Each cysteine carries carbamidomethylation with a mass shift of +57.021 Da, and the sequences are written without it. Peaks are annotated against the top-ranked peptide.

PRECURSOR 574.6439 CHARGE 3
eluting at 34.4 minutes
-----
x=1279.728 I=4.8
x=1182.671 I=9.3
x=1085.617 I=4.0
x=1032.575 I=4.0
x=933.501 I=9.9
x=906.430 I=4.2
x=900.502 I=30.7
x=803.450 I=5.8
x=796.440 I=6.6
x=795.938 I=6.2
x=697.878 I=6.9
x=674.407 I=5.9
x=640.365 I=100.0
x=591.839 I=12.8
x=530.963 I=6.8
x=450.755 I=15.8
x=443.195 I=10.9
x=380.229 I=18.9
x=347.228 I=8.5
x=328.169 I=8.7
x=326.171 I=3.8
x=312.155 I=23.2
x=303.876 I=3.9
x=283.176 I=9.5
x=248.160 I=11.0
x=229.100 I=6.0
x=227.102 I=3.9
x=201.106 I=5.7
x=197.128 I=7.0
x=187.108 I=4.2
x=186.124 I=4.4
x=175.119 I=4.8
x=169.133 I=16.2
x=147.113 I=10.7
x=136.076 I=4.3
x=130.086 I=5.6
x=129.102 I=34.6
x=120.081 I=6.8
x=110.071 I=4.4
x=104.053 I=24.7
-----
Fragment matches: 147.113 [y1 +K], 248.160 [y2 +T], 347.228 [y3 +V], 674.407 [y6 +VID], 803.450 [y7 +E], 900.502 [y8 +P], 450.755 [y8²⁺], 1085.617 [y10 +GK], 1182.671 [y11 +P], 591.839 [y11²⁺], 1279.728 [y12 +P], 640.365 [y12²⁺], 697.878 [y13²⁺ +D], 795.938 [y15²⁺ +PV], 530.963 [y15³⁺], 229.100 [b2 +MP], 328.169 [b3 +V], 443.195 [b4 +D], 129.102 [y1-H2O], 130.086 [y1-NH3], 201.106 [a2], 169.133 [int PV-CO], 186.124 [int GK], 197.128 [int PV], 227.102 [int PE], 283.176 [int PGK], 312.155 [int PVD], 326.171 [int PEV], 380.229 [int PPGK], 104.053 [imm M], 796.440 [y15²⁺+i]
Proposed sequence: MPVDPPGKPEVIDVTK
How sure: 0.99
Theoretical neutral mass: 1720.9070 Da
Error: +1.7 ppm
Share of listed intensity explained: 90%
Bond coverage: 12 of 15
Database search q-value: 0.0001
Protein: Titin (TTN, Q8WZ42)
Stretches of unproven order: G7-K8, V11-D13

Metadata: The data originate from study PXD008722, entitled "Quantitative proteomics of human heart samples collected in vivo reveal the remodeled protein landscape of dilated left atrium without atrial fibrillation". Species: Homo sapiens. Sample conditions: material: right atrium biopsy; clinical group: mitral valve regurgitation; fraction: 8. Protein cleavage by trypsin. The peptide ions were fragmented by HCD; the mass spectrometer was Q Exactive.